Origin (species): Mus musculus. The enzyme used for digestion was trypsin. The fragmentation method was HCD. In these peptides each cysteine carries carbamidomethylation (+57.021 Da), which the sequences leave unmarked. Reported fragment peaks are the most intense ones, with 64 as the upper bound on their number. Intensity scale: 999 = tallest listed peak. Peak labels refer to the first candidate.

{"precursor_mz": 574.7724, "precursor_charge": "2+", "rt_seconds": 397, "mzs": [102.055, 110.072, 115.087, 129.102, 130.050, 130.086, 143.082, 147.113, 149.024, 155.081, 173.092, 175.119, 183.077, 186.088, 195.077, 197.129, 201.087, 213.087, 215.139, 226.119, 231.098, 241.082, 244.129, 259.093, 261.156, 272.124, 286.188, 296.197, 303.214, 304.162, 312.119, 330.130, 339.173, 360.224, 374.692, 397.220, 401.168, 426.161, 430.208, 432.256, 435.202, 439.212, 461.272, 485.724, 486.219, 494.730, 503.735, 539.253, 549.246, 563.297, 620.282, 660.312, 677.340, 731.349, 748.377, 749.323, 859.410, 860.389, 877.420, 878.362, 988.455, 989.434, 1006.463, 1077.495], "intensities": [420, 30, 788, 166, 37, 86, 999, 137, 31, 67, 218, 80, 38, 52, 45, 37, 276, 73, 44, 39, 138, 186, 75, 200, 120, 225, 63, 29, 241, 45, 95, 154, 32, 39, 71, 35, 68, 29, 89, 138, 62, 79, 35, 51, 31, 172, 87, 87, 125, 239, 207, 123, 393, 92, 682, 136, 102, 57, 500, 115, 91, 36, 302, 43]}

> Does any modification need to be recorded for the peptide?
No modifications to list.

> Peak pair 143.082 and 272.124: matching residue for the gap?
Gap of 129.042 observed, consistent with residue mass 129.043 for glutamate (E).

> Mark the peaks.
imm E = 102.055, a2 = 115.087, y1-H2O = 129.102, y1-NH3 = 130.086, b2 = 143.082, y1 = 147.113, AE-CO internal = 173.092, AE-H2O internal = 183.077, AN internal = 186.088, AE internal = 201.087, EE-CO internal = 231.098, EE-H2O internal = 241.082, a3 = 244.129, EE internal = 259.093, b3 = 272.124, y2-NH3 = 286.188, y2 = 303.214, AEE-H2O internal = 312.119, AEE internal = 330.130, y5 2+ = 339.173, y6 2+ = 374.692, b4 = 401.168, y7-H2O 2+ = 430.208, y3 = 432.256, y7 2+ = 439.212, y8-H2O 2+ = 494.730, y8 2+ = 503.735, y9 2+ = 539.253, y4 = 563.297, y5-NH3 = 660.312, y5 = 677.340, y6-NH3 = 731.349, y6 = 748.377, y7-H2O = 859.410, y7-NH3 = 860.389, y7 = 877.420, y8-H2O = 988.455, y8-NH3 = 989.434, y8 = 1006.463, y9 = 1077.495

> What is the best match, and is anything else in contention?
AAEEANMERK (0.99)

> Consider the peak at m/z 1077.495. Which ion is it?
The ion at m/z 1077.495 is y9, corresponding to the last 9 residues (AEEANMERK), charge 1+.